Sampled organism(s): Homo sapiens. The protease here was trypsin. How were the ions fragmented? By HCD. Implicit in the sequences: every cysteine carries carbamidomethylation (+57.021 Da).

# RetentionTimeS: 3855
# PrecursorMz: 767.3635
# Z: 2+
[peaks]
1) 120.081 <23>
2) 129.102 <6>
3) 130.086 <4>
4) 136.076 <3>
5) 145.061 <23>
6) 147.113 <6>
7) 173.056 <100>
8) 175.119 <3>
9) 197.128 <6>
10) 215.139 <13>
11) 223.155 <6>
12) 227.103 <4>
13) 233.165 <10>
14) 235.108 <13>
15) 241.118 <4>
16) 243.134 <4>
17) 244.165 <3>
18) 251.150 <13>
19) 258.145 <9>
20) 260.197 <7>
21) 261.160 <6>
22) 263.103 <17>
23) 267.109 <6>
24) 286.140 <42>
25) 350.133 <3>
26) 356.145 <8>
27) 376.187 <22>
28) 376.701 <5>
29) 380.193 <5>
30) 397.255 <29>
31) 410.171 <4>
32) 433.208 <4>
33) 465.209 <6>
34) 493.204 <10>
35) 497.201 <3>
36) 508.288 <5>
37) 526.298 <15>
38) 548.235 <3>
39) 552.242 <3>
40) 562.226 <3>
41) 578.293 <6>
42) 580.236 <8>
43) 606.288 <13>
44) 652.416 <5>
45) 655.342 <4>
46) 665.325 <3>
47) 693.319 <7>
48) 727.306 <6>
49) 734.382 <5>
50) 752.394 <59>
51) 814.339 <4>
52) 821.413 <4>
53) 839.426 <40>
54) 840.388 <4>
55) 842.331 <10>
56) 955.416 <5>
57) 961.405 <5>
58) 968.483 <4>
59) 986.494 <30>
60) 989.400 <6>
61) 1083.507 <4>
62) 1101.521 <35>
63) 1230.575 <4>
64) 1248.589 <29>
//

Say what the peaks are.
{"imm F": 120.08, "y1-H2O": 129.10, "y1-NH3": 130.09, "a1": 145.06, "y1": 147.11, "b1": 173.06, "int. HL-CO": 223.16, "int. PE": 227.10, "int. IF-CO": 233.17, "int. FS": 235.11, "int. HL": 251.15, "a2": 258.15, "y2": 260.20, "int. IF": 261.16, "int. FD": 263.10, "int. EH": 267.11, "b2": 286.14, "int. DFS": 350.13, "int. PEE": 356.15, "int. IFD": 376.19, "y6 2+": 376.70, "int. EHL": 380.19, "y3": 397.26, "int. FDF": 410.17, "b3": 433.21, "int. PEEH": 493.20, "int. FDFS": 497.20, "y4-H2O": 508.29, "y4": 526.30, "b4": 548.24, "int. PEEHL": 606.29, "y5": 655.34, "y6-H2O": 734.38, "y6": 752.39, "y7-H2O": 821.41, "y7": 839.43, "y8-H2O": 968.48, "y8": 986.49, "y9-H2O": 1083.51, "y9": 1101.52, "y10-H2O": 1230.58, "y10": 1248.59}

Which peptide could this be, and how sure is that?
{"(carb)-EIFDFSPEEHLK": "99%"}

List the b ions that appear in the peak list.
b1, b2, b3 and b4.